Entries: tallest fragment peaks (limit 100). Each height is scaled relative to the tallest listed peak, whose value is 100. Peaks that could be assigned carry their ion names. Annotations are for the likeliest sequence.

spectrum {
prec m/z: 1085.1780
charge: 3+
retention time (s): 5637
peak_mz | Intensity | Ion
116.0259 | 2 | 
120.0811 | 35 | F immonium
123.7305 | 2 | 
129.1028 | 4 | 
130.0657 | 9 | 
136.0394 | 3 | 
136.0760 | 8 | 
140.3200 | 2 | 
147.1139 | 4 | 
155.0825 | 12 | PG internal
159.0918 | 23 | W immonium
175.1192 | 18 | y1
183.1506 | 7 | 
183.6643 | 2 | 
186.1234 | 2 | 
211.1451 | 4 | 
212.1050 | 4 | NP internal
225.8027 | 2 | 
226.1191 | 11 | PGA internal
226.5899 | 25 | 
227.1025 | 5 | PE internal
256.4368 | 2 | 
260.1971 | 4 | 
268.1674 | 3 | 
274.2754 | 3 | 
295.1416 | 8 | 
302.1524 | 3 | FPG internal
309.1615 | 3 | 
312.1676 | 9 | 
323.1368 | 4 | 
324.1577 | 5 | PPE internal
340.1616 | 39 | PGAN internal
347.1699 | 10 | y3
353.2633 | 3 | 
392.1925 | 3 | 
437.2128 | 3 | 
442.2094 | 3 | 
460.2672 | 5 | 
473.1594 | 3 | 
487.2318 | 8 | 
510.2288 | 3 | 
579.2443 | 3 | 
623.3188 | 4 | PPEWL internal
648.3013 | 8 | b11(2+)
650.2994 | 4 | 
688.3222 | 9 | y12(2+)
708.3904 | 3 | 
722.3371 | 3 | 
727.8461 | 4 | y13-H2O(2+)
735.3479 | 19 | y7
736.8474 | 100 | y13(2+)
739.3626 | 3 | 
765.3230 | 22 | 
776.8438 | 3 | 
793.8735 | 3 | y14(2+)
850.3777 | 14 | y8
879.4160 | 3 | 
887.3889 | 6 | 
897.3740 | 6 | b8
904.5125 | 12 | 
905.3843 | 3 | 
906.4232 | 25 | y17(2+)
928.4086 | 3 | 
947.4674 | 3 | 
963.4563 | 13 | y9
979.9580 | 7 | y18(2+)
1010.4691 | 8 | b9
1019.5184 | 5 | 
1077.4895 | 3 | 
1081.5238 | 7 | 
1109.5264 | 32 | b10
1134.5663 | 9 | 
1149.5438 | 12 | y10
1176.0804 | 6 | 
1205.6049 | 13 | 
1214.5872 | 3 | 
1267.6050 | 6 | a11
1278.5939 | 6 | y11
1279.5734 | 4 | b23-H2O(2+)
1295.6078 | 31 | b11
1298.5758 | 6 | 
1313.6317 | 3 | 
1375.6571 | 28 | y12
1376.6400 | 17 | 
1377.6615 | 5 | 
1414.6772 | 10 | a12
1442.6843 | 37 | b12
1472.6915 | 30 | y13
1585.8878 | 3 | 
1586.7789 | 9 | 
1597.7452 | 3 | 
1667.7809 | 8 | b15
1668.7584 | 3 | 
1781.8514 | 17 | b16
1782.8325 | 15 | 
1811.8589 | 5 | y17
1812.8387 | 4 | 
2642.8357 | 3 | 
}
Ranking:
- [Gln->pyro-Glu]-QVQDDGDRLVWFPGANPPEWLDGSMIGDR | confident
Molecular formula: C144H209N39O46S; Mass error: +5.7 ppm; Bond coverage: 15 of 28; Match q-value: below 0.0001; Measured neutral mass: 3252.512 Da; Order not fixed by the main ion series: Q1-R8, P13-A15, G23-I26, G27-D28

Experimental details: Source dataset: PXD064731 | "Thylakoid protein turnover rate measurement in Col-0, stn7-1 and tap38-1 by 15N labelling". Species: Arabidopsis thaliana. Experimental condition: strain: Col-0; genotype: wild type; treatment: 15N metabolic labelling. Digested with trypsin. Spectra were acquired by HCD fragmentation; the instrument was Orbitrap Exploris 240.